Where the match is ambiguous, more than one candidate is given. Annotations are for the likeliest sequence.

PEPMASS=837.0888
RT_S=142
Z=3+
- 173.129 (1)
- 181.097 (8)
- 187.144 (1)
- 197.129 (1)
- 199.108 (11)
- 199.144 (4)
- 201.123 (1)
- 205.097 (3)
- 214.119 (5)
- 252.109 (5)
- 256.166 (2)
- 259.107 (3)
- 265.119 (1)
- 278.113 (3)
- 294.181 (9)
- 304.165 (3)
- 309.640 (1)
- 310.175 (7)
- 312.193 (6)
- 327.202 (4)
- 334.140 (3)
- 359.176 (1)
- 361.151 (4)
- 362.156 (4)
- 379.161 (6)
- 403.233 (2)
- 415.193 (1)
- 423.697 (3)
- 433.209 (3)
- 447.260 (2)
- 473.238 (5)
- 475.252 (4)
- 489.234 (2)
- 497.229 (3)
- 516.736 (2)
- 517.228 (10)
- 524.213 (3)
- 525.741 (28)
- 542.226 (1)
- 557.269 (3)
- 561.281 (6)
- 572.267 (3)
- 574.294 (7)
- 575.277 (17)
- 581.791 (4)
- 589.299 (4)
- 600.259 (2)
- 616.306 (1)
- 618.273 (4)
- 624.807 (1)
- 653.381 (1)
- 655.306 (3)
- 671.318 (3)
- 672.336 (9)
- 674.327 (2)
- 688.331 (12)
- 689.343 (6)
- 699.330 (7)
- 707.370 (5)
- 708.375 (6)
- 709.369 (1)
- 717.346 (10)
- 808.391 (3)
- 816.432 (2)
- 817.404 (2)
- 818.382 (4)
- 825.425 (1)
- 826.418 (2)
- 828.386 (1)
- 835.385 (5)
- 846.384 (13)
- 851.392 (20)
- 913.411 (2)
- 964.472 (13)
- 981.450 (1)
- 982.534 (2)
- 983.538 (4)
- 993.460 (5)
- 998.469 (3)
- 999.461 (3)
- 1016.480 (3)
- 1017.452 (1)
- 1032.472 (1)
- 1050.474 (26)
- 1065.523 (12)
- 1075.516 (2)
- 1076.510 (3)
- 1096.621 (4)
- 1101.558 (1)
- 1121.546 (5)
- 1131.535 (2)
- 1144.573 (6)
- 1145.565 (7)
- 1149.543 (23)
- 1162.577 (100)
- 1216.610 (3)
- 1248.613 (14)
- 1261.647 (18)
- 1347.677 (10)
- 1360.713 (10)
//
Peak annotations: 310.18 y2; 473.24 y3; 574.29 y4; 688.33 y5; 851.39 y6; 964.47 y7; 1065.52 y8; 1162.58 y9; 581.79 y9++; 1261.65 y10; 1360.71 y11; 252.11 b2; 517.23 b4; 618.27 b5; 309.64 b5++; 717.35 b6; 359.18 b6++; 846.38 b7; 423.70 b7++; 993.46 b8; 497.23 b8++; 1050.47 b9; 525.74 b9++; 1149.54 b10; 575.28 b10++; 1248.61 b11; 624.81 b11++; 1347.68 b12; 1144.57 y9-H2O; 362.16 b3-H2O; 600.26 b5-H2O; 699.33 b6-H2O; 1032.47 b9-H2O; 516.74 b9-H2O++; 1131.54 b10-H2O; 489.23 a4; 689.34 a6; 818.38 a7; 1121.55 a10; 173.13 int TV-CO; 181.10 int PT-H2O; 197.13 int VP; 199.11 int PT; 199.14 int VV; 201.12 int TV; 205.10 int FG; 256.17 int GVV; 265.12 int TY; 278.11 int YN; 294.18 int PTI-H2O; 304.17 int FGV; 312.19 int PTI; 334.14 int EFG; 361.15 int YNT-H2O; 379.16 int YNT; 403.23 int FGVV; 433.21 int VEFG; 475.25 int PTIY; 542.23 int YNTY; 589.30 int PTIYN; 1145.57 y9-H2O isotope
Proposed peptides:
1) HNQHTVEFGVVVPTIYNTYYK - high
Precursor error: +0.3 ppm
Matched intensity: 82%
Cleavages seen: 17 of 20
Precursor neutral mass: 2508.245 Da
Residues the ladder does not order: H1-N2, Q3-H4, Y20-K21

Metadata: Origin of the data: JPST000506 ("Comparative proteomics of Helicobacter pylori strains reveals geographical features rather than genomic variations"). Sample details: organism: Helicobacter pylori. Proteins were proteolysed with trypsin.